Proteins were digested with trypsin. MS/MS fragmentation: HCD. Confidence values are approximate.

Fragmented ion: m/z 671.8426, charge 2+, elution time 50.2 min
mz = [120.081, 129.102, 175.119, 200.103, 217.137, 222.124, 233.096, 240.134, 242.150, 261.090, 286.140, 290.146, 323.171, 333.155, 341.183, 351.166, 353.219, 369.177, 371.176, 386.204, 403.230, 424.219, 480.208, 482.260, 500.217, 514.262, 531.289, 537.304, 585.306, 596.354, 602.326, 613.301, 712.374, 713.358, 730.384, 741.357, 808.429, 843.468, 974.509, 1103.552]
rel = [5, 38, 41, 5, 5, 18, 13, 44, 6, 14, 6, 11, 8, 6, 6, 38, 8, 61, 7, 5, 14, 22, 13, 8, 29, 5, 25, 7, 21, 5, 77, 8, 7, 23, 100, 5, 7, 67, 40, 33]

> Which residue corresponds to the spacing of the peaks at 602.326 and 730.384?
The step is 128.058; glutamine (Q) has residue mass 128.059 and matches it.

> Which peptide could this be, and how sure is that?
(pyro)-QKEMLQAQLDR [very high, 99%]

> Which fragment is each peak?
y_1+: 175.119
QA internal: 200.103
b_2-H2O+: 222.124
EM-CO internal: 233.096
b_2+: 240.134
LQ internal: 242.150
EM internal: 261.090
y_2+: 290.146
a_3+: 341.183
b_3-H2O+: 351.166
b_3+: 369.177
y_3-NH3+: 386.204
y_3+: 403.230
b_4+: 500.217
y_4-NH3+: 514.262
y_4+: 531.289
a_5+: 585.306
y_5+: 602.326
b_5+: 613.301
y_6-H2O+: 712.374
y_6-NH3+: 713.358
y_6+: 730.384
b_6+: 741.357
y_7+: 843.468
y_8+: 974.509
y_9+: 1103.552

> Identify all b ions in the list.
b2, b3, b4, b5 and b6.

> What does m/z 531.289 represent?
The peak at m/z 531.289 belongs to y_4+, i.e. the last 4 residues (QLDR), charge 1+.

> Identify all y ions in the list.
y1, y2, y3, y4, y5, y6, y7, y8 and y9.

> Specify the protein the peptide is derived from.
Stalled ribosome sensor GCN1 (GCN1, Q92616), residues 830 to 840.